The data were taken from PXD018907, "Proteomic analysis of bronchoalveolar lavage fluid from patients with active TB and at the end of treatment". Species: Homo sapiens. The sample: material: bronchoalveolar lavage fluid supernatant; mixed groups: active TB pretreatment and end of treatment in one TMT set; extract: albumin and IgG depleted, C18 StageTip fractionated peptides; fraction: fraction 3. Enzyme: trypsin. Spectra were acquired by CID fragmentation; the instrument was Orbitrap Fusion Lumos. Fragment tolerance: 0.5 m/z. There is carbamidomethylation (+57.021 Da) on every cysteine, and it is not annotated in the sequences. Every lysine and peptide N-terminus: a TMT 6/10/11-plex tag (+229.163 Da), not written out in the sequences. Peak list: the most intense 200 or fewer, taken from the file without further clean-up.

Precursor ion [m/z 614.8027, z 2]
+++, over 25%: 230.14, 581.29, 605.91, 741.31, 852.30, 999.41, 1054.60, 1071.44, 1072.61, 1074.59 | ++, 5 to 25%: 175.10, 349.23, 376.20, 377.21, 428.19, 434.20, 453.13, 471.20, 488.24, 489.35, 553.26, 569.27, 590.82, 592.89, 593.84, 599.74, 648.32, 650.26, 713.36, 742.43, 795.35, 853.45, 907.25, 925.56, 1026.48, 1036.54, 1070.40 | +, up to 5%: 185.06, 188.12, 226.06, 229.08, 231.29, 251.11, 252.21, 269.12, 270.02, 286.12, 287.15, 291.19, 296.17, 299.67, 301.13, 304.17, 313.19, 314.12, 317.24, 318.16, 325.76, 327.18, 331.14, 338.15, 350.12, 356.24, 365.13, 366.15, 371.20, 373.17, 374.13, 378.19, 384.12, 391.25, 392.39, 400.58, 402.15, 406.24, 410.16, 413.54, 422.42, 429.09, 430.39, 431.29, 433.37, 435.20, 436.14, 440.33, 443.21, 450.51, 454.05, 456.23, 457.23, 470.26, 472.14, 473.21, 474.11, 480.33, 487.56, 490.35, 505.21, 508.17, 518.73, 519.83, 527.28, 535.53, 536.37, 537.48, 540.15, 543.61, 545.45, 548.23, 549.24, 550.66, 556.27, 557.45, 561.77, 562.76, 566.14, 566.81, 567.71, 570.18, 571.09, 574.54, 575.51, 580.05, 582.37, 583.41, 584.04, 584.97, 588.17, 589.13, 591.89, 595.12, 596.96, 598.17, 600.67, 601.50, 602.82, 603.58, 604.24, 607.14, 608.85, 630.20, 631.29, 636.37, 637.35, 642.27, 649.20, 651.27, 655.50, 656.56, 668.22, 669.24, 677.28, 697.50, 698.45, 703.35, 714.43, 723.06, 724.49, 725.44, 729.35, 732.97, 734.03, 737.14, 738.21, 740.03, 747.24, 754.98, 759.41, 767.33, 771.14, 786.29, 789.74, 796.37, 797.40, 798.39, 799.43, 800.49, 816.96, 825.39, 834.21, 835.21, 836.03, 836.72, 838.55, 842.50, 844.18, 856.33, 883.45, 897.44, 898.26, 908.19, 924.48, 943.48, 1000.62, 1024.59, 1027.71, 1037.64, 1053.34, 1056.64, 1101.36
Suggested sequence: FGFCPSER, probability 99%
PTMs: only the fixed ones
Mass error: -0.1 ppm
Intensity explained: 49%
Taxon: Homo sapiens
Observed mass: 1227.591 Da
Assigned peaks:
- b4, 741.31
- b7, 1054.60
- y7, 852.30
- p-H2O++, 605.91
- b3, 581.29
- b1, 377.21
- b6, 925.56
- y4-NH3, 471.20
- a4, 713.36
- y4, 488.24
- b2, 434.20
- a1, 349.23
- y5, 648.32
- y6, 795.35
- a7, 1026.48
- b4 iso1, 742.43
- a3, 553.26
- y7 iso1, 853.45
- b7-H2O, 1036.54
- y4 iso1, 489.35
- y1, 175.10
- a6, 897.44
- b3 iso1, 582.37
- y2-NH3, 287.15
- y2, 304.17
- y5-NH3, 631.29
- y3-NH3, 374.13
- b2 iso1, 435.20
- y4-NH3 iso1, 472.14
- b1 iso1, 378.19
- y5 iso1, 649.20
- y6 iso1, 796.37
- b7-H2O iso1, 1037.64